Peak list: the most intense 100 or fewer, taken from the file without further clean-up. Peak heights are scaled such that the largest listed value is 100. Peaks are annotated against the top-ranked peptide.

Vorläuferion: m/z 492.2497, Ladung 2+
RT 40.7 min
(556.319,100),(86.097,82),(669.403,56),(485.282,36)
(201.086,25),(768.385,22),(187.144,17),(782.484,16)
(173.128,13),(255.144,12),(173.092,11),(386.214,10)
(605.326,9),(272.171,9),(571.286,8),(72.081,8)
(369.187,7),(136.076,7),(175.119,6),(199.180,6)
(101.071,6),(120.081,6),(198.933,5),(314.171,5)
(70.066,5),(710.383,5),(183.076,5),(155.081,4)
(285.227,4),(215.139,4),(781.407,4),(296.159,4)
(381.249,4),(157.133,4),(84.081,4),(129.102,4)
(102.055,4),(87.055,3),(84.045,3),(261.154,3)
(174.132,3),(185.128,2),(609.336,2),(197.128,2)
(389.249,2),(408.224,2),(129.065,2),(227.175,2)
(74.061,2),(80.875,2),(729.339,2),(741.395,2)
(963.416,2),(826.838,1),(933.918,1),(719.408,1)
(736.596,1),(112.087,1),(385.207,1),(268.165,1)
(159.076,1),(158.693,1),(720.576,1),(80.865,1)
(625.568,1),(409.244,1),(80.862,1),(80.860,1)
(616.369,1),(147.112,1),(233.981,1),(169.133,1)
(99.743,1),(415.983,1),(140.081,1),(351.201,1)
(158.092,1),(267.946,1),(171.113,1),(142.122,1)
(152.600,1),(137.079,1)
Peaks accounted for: y1 +K = 147.112; y3 +FG = 351.201; y4 +G = 408.224; y5 +Y = 571.286; y7 +GI = 741.395; b2 +GA = 129.065; y1-H2O = 129.102; a2 = 101.071; imm. K-NH3 = 84.081; imm. L/I = 86.097; imm. N = 87.055; imm. F = 120.081; imm. Y = 136.076; imm. Y iso1 = 137.079
Proposed peptide: GANGIYGFGK (confidence 0.98)
Mods: none
Calculated monoisotopic mass: 982.4872 Da
Precursor error: -2.4 ppm
Share of listed intensity explained: 21%
Cleavages seen: 6 of 9
From protein: Calcyphosine/tpp, putative (C4Q2F2)
Taxon: Schistosoma mansoni
Residues whose order the peaks leave open: G1-A2, G4-I5, F8-G9
Likely interfering peptide: EALLAVNPR, charge 2, m/z 491.79; its peaks: y1 = 175.119; b2 = 201.086; y2 = 272.171; b3 = 314.171; y3 = 386.214; y4 = 485.282; y5 = 556.319; y6 = 669.403; y7 = 782.484

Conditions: This one is from Schistosoma mansoni. The sample: material: esophageal fragment of adult worm; time: adult, 45 days after mouse infection. The digesting enzyme was trypsin. MS instrument: Q Exactive HF.